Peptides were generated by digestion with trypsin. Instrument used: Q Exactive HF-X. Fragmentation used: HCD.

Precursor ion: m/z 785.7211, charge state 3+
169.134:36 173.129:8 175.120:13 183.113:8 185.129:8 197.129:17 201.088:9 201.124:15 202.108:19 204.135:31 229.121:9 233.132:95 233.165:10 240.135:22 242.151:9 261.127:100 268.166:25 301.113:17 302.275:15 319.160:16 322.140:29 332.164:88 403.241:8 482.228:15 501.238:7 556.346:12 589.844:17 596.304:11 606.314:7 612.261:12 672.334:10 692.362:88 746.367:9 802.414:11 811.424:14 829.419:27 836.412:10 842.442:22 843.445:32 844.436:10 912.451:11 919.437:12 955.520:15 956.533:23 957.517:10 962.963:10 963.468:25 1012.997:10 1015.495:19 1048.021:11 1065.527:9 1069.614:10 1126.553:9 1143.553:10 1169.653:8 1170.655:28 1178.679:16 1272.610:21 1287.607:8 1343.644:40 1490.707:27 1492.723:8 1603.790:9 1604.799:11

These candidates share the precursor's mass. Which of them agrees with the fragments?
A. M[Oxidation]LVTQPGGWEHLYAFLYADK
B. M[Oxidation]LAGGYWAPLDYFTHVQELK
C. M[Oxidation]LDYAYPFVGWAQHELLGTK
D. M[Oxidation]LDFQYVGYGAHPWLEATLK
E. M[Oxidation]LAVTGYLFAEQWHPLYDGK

E

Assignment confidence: high
Interpreted peaks: 204.14 [y(2)] | 319.16 [y(3)] | 482.23 [y(4)] | 692.36 [y(6)] | 829.42 [y(7)] | 1015.50 [y(8)] | 1143.55 [y(9)] | 1272.61 [y(10)] | 1343.64 [y(11)] | 672.33 [y(11)^2+] | 1490.71 [y(12)] | 1603.79 [y(13)] | 802.41 [y(13)^2+] | 912.45 [y(15)^2+] | 962.96 [y(16)^2+] | 1048.02 [y(18)^2+] | 261.13 [b(2)] | 332.16 [b(3)] | 811.42 [y(7)-H2O] | 1126.55 [y(9)-NH3] | 197.13 [b(2)-CH4SO] | 268.17 [b(3)-CH4SO] | 1065.53 [b(10)-H2O] | 233.13 [a(2)] | 173.13 [internal VT-CO] | 183.11 [internal VT-H2O] | 185.13 [internal LA] | 201.09 [internal AE] | 201.12 [internal VT] | 322.14 [internal TGY] | 1604.80 [y(13) 13C]